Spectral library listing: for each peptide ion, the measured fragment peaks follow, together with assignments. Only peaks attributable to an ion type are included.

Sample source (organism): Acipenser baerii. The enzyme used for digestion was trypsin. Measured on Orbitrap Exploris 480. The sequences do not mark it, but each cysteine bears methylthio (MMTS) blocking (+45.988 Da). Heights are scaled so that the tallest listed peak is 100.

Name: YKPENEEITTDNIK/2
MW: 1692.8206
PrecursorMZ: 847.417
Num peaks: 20
129.102 100 y1-H2O
136.075 9 immonium Y
199.108 9 internal PE-CO
227.102 12 internal PE
260.196 3 y2
275.139 6 b2-NH3
292.166 19 b2
341.144 8 internal PEN
374.240 7 y3
470.188 8 internal PENE
590.311 7 y5
599.229 14 internal PENEE
691.360 29 y6
701.838 80 y12 2+
712.314 10 internal PENEEI
765.885 14 y13 2+
804.445 15 y7
1287.610 4 y11-H2O
1402.666 100 y12
1512.741 4 y13-H2O
Posterior probability: 99%